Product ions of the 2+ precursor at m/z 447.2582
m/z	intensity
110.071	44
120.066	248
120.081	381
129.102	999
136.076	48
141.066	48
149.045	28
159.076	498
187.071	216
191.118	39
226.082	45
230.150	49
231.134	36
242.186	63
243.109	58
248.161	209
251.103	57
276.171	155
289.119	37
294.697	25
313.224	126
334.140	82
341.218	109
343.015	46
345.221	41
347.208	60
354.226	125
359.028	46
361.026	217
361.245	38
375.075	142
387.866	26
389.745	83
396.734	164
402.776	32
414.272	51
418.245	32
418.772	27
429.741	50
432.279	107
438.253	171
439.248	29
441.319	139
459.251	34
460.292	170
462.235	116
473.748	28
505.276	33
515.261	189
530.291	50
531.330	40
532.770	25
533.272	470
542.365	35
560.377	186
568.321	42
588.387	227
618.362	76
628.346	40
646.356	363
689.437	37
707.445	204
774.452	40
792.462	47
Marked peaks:
* 120.066 = y_1
* 248.161 = y_2
* 361.245 = y_3
* 432.279 = y_4
* 560.377 = y_5
* 707.445 = y_6
* 354.226 = y_6²⁺
* 389.745 = y_7²⁺
* 187.071 = b_2
* 334.140 = b_3
* 462.235 = b_4
* 533.272 = b_5
* 646.356 = b_6
* 774.452 = b_7
* 230.150 = y_2-H2O
* 231.134 = y_2-NH3
* 414.272 = y_4-H2O
* 542.365 = y_5-H2O
* 689.437 = y_6-H2O
* 345.221 = y_6-H2O²⁺
* 515.261 = b_5-H2O
* 628.346 = b_6-H2O
* 159.076 = a_2
* 505.276 = a_5
* 618.362 = a_6
* 438.253 = prec-H2O²⁺
* 242.186 = int. IK
* 276.171 = int. FK
* 313.224 = int. KAI
* 347.208 = int. AFK
* 418.245 = int. AFKA
* 441.319 = int. KAIK
* 460.292 = int. FKAI
* 120.081 = Imm-F
Proposed peptide: DAFKAIKT
Probability: 0.99
Mods: none
Chemical formula: C41H68N10O12
Theoretical neutral mass: 892.5018 Da
Precursor mass error: +0.0 ppm
Share of listed intensity explained: 63%
Backbone bonds with an ion: 7 of 7
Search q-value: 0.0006
Protein's organism: Homo sapiens
Observed mass: 892.502 Da
Stretches of unproven order: none

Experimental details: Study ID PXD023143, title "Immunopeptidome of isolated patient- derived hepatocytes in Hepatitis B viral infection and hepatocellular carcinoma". The origin of the sample is Homo sapiens. Sample conditions: extract: HLA-I bound peptides (immunoprecipitation). Digestion: none; peptides measured without protease treatment. Spectra from Orbitrap Fusion Lumos, fragmentation method HCD.